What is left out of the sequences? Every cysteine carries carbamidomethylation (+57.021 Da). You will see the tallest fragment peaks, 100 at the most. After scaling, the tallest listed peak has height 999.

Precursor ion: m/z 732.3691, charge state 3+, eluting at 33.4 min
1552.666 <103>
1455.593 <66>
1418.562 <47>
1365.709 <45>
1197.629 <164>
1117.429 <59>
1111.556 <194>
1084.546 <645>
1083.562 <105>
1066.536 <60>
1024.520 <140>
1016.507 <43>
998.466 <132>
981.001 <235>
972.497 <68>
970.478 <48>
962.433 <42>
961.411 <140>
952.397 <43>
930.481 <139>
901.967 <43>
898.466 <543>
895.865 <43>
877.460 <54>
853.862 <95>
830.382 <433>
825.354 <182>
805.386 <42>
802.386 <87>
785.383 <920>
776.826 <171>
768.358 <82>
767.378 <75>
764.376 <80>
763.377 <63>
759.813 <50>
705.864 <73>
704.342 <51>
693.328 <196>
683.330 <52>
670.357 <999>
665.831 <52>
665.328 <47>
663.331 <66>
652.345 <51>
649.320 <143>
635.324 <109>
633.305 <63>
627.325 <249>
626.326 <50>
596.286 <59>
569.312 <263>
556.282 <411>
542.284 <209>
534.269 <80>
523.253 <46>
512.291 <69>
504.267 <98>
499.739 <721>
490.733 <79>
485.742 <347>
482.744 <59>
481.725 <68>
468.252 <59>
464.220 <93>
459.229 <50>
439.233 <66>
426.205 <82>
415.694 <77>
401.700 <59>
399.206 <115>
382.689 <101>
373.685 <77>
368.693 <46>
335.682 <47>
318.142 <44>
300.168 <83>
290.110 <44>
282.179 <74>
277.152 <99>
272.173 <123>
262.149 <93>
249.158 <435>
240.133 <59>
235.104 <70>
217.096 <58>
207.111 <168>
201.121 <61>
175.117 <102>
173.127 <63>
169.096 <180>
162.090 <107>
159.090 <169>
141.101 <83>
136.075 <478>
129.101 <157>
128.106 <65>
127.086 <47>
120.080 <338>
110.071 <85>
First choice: FSTGGSRHPAIWIDTGIHSR
Estimated confidence: high, 99%
Not ruled out: nothing close
Molecular formula: C97H147N31O28 | Error: -8.1 ppm | Backbone bonds with an ion: 17 of 19 | Source protein: Carboxypeptidase A5 (CPA5, Q8WXQ8) | Position in protein: 179-198 | Neutral mass: 2194.085 Da | Residues whose order the peaks leave open: G5-R7
Peak assignments:
y6	670.357
y7	785.383
b10++	499.739
y9	1084.546
y8	898.466
b8	830.382
b11++	556.282
immonium F	120.080
y5	569.312
y18++	981.001
b7	693.328
b11	1111.556
int PA	169.096
immonium W	159.090
a2	207.111
y10	1197.629
b12++	649.320
y19++	1024.520
y17++	930.481
b10	998.466
int IW-CO	272.173
y3	399.206
a11	1083.562
y1	175.117
b9++	464.220
y2	262.149
a8	802.386
immonium H	110.071
int IW	300.168
int PA-CO	141.101
y7-NH3	768.358
y9-NH3++	534.269
b10-H2O++	490.733
b8++	415.694
y7-H2O	767.378
int PAI	282.179
b13++	705.864
b2	235.104
y4	512.291
y18-NH3++	972.497
b14++	763.377
y9-H2O	1066.536
b2-H2O	217.096
y6-H2O	652.345
y11-NH3++	626.326
a10	970.478
y6++	335.682
a7	665.328
y12	1365.709
b3-H2O	318.142
y16++	901.967
b15-NH3++	805.386

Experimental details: The analysed material came from Homo sapiens. The proteins were cleaved with trypsin. Fragmentation = HCD.